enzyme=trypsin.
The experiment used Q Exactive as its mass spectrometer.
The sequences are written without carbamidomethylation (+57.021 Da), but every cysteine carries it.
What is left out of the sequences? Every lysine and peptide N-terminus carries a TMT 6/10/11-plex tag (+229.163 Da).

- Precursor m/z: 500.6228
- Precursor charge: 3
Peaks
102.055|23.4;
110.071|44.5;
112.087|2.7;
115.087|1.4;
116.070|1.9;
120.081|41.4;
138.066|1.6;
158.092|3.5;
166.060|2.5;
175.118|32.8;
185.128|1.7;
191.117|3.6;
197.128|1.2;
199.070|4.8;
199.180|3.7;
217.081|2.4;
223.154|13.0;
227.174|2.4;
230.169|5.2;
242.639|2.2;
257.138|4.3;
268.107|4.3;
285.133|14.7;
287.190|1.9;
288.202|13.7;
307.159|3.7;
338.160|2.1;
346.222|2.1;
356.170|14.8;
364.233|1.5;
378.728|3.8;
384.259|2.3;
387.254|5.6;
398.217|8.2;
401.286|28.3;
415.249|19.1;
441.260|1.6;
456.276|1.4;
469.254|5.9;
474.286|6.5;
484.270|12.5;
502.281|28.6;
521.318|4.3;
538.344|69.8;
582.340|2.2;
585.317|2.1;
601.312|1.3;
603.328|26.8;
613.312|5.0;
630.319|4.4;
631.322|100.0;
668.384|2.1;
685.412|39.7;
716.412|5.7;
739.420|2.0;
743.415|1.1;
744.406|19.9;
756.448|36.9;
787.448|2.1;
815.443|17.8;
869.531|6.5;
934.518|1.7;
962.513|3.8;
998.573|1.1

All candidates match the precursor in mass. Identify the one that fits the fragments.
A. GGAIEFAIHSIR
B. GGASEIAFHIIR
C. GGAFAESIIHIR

B
b and y ions with a match: 4 for A, 16 for B and 6 for C.

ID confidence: near certain
Peak annotations: imm. E 102.055; imm. H 110.071; imm. R-NH3 112.087; imm. F 120.081; y1-NH3 158.092; y1 175.118; int. IA 185.128; int. SE-H2O 199.070; int. II-CO 199.180; int. SE 217.081; int. II 227.174; whole tag 230.169; int. FH-CO 257.138; int. FH 285.133; b1 287.190; y2 288.202; int. AFH 356.170; int. HII 364.233; y6^2 378.728; y3-NH3 384.259; a3 387.254; int. FHI 398.217; y3 401.286; b3 415.249; int. IAFH 469.254; a4 474.286; b4-H2O 484.270; b4 502.281; y4-NH3 521.318; y4 538.344; a5 603.328; b5-H2O 613.312; b5 631.322; y5-NH3 668.384; y5 685.412; a6 716.412; y6-NH3 739.420; b6 744.406; y6 756.448; a7 787.448; b7 815.443; y7 869.531; a8 934.518; b8 962.513; y8 998.573